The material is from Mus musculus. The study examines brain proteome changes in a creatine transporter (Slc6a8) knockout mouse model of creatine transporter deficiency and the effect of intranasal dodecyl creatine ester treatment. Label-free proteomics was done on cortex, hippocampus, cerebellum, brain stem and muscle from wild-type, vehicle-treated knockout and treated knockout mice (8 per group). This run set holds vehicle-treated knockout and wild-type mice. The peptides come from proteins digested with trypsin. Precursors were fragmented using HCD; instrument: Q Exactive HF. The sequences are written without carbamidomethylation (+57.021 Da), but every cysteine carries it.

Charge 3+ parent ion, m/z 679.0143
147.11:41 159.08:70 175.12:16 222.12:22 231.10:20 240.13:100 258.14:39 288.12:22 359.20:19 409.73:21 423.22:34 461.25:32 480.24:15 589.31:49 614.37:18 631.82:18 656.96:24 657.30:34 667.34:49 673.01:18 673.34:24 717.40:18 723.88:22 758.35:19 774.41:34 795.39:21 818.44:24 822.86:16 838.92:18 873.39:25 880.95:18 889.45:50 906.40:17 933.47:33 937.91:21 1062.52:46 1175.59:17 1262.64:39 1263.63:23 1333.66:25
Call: EKTETLASLEDTKQTNAR [99%]
Mods: none
Elemental formula: C83H143N25O34
Precursor error: -0.9 ppm
Bonds covered: 13 of 17
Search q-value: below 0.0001
From protein: CAP-Gly domain-containing linker protein 1 (Clip1, Q922J3)
Residues: 1054-1071
Precursor neutral mass: 2034.021 Da
Peak assignments: {"159.08": "internal AS", "175.12": "y1+", "222.12": "y4-H2O++", "231.10": "internal TE", "240.13": "b2-H2O+", "258.14": "b2+", "359.20": "b3+", "409.73": "y7++", "461.25": "y4+", "589.31": "y5+", "631.82": "y11++", "667.34": "y12++", "673.01": "p-H2O+++", "673.34": "p-NH3+++", "717.40": "y6+", "723.88": "b13++", "774.41": "y14++", "818.44": "y7+", "838.92": "y15++", "880.95": "y16-NH3++", "889.45": "y16++", "933.47": "y8+", "1062.52": "y9+", "1175.59": "y10+", "1262.64": "y11+", "1333.66": "y12+"}